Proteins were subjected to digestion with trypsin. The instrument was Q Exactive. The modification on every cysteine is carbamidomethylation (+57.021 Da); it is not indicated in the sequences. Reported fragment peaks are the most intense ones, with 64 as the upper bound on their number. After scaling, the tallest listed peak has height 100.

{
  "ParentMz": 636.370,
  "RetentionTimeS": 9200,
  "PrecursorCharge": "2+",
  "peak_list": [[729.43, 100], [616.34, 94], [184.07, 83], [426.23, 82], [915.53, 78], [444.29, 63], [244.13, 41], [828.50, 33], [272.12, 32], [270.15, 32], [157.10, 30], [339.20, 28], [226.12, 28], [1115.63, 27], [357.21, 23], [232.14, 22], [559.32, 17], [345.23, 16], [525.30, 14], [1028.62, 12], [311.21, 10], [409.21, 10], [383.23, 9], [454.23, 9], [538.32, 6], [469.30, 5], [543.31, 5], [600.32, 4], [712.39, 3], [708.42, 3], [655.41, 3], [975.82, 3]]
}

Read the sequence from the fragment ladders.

The precursor's neutral mass is 1270.725 Da, given m/z 636.370 and charge 2+.

Here is the y series, read from the C-terminus and starting from water plus a proton (19.018):
y2 232.14: +213.12 = perhaps G + R, or N + V (order unknown)
y3 345.23: +113.09 = L/I
y4 444.29: +99.06 = V
y5 559.32: +115.03 = D
y6 616.34: +57.02 = G
y7 729.43: +113.09 = L/I
y8 828.50: +99.07 = V
y9 915.53: +87.03 = S
y10 1028.62: +113.09 = L/I
y11 1115.63: +87.01 = S
Going from the last y ion to the whole peptide (MH+): 156.10 = perhaps R, or G + V (order unknown)

Series: b; read from: N-terminus; start: a proton (1.007):
b(n) 157.10: +156.09 = perhaps R, or G + V (order unknown)
b(n) 244.13: +87.03 = S
b(n) 357.21: +113.08 = L/I
b(n) 543.31: +186.10 = perhaps S + V (order unknown)

What the steps support is <156.09>SLSVLGDVL<213.12>; they leave the rest open. Any L could be I.

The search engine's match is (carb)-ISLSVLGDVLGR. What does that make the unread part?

(carb)-I weighs 156.090, for the gap of 156.09.
GR weighs 213.123, for the gap of 213.12.
The peptide's calculated mass is 1270.725 Da.

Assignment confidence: very likely
Peak assignments:
| m/z | ion |
|---|---|
| 157.10 | b1 |
| 226.12 | b2-H2O |
| 232.14 | y2 |
| 244.13 | b2 |
| 272.12 | int(GDV) |
| 339.20 | b3-H2O |
| 345.23 | y3 |
| 357.21 | b3 |
| 426.23 | b4-H2O |
| 444.29 | y4 |
| 525.30 | b5-H2O |
| 543.31 | b5 |
| 559.32 | y5 |
| 616.34 | y6 |
| 712.39 | y7-NH3 |
| 729.43 | y7 |
| 828.50 | y8 |
| 915.53 | y9 |
| 1028.62 | y10 |
| 1115.63 | y11 |